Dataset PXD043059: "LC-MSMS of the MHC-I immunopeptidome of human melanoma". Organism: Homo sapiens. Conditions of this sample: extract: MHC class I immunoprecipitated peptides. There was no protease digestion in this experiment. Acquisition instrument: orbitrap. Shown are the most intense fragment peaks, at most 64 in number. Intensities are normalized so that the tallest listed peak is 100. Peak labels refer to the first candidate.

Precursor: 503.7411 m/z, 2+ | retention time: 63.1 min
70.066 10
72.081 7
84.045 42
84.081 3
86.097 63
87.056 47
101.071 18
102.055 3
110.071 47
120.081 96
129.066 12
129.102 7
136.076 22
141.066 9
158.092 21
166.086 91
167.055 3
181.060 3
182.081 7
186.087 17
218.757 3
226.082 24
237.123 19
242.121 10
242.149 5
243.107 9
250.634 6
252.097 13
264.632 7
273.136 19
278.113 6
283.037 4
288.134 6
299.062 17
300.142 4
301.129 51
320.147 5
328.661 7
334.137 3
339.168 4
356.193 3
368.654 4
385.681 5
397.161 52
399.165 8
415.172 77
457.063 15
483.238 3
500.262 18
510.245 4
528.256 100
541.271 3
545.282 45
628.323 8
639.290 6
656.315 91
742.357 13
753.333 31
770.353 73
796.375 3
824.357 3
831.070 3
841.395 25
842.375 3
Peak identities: 166.086 [y(1) +F] | 237.123 [y(2) +A] | 301.129 [b(2) +HY] | 415.172 [b(3) +N] | 528.256 [b(4) +L] | 264.632 [b(4)²⁺] | 656.315 [b(5) +Q] | 328.661 [b(5)²⁺] | 770.353 [b(6) +N] | 385.681 [b(6)²⁺] | 841.395 [b(7) +A] | 334.137 [y(3)-NH3] | 397.161 [b(3)-H2O] | 510.245 [b(4)-H2O] | 639.290 [b(5)-NH3] | 320.147 [b(5)-NH3²⁺] | 753.333 [b(6)-NH3] | 273.136 [a(2)] | 500.262 [a(4)] | 628.323 [a(5)] | 742.357 [a(6)] | 158.092 [int(NA-CO)] | 186.087 [int(NA)] | 242.149 [int(LQ)] | 243.107 [int(QN)] | 278.113 [int(YN)] | 356.193 [int(NLQ)] | 84.045 [immonium Q-NH3] | 86.097 [immonium L/I] | 87.056 [immonium N] | 101.071 [immonium Q] | 110.071 [immonium H] | 120.081 [immonium F] | 136.076 [immonium Y]
Possible peptides:
* HYNLQNAF (99%)
Modified residues: none
Elemental formula: C46H63N13O13
Theoretical neutral mass: 1005.4668 Da
Precursor error: +0.8 ppm
Explained intensity: 82%
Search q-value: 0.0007
Order not fixed by the main ion series: H1-Y2